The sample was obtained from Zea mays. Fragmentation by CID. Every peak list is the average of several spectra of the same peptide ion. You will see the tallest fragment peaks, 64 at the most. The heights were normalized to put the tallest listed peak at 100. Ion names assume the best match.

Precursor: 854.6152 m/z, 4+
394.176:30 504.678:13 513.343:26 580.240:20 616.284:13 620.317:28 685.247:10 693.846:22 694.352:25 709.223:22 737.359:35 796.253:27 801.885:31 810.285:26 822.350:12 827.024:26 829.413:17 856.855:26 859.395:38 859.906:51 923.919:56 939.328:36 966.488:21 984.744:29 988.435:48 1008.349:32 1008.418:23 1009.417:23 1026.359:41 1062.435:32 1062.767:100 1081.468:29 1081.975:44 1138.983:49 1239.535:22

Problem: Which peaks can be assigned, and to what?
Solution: [(1062.767, "y27^3 M+1"), (923.919, "y15^2"), (859.906, "y14^2 M+1"), (1138.983, "y19^2"), (988.435, "y16^2"), (1081.975, "y18^2 M+1"), (1026.359, "b9"), (859.395, "y14^2"), (939.328, "b8"), (737.359, "y12^2"), (1008.349, "b9-H2O"), (1062.435, "y27^3"), (801.885, "y13^2"), (394.176, "b3"), (1081.468, "y18^2"), (620.317, "y10^2"), (513.343, "y4"), (810.285, "b7"), (694.352, "y11^2 M+1"), (693.846, "y11^2"), (580.240, "b5"), (616.284, "y15^3")]

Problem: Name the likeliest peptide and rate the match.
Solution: MVYADDDESLDDAEEDESFPDRDQDLKPR (prob. 99%)

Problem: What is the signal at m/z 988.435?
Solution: The signal at m/z 988.435 is annotated y16^2: the last 16 residues (EEDESFPDRDQDLKPR), charge 2+.

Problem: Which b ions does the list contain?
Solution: b3, b5, b7, b8 and b9.

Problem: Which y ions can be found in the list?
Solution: y4, y10, y11, y12, y13, y14, y15, y16, y18, y19 and y27.